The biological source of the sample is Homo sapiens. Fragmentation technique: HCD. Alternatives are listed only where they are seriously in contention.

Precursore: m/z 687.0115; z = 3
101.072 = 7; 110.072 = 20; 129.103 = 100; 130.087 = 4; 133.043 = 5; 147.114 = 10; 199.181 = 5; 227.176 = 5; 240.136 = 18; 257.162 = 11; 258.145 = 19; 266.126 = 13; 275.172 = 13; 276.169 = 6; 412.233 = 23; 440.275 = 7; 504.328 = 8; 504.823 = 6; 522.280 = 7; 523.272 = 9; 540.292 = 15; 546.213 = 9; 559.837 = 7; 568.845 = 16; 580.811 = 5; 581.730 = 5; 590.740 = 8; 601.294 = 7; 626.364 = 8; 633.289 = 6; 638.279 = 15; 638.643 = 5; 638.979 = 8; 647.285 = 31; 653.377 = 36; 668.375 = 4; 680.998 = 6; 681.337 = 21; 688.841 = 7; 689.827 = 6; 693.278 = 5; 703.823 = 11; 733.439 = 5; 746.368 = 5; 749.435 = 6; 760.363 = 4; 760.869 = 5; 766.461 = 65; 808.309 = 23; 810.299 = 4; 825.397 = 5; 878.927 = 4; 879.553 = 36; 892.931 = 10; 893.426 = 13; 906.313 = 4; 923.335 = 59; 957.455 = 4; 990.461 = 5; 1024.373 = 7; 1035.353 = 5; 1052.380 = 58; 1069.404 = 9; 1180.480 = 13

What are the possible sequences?
C(cam)NRDFDDEKILIQHQK - secure, 99%

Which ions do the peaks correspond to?
- 101.072: Imm-Q
- 110.072: Imm-H
- 129.103: y1-H2O
- 130.087: y1-NH3
- 133.043: a1
- 147.114: y1
- 199.181: IL-CO internal
- 227.176: IL internal
- 257.162: y2-H2O
- 258.145: y2-NH3
- 266.126: QH internal
- 275.172: y2
- 412.233: y3
- 440.275: y7 2+
- 504.328: y8 2+
- 522.280: y4-H2O
- 523.272: y4-NH3
- 540.292: y4
- 546.213: b4
- 559.837: y9-H2O 2+
- 568.845: y9 2+
- 581.730: b9-H2O 2+
- 590.740: b9 2+
- 626.364: y10 2+
- 638.279: b10-H2O 2+
- 647.285: b10 2+
- 653.377: y5
- 680.998: parent-H2O 3+
- 681.337: parent-NH3 3+
- 693.278: b5
- 703.823: b11 2+
- 749.435: y6-NH3
- 760.363: b12 2+
- 760.869: b12 2+ isotope
- 766.461: y6
- 808.309: b6
- 879.553: y7
- 892.931: b14 2+
- 893.426: b14 2+ isotope
- 906.313: b7-NH3
- 923.335: b7
- 1035.353: b8-NH3
- 1052.380: b8
- 1180.480: b9

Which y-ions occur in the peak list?
y1, y2, y3, y4, y5, y6, y7, y8, y9 and y10.

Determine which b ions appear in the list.
b4, b5, b6, b7, b8, b9, b10, b11, b12 and b14.

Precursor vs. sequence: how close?
Calculation gives m/z 687.0057, hence an error of +8.4 ppm.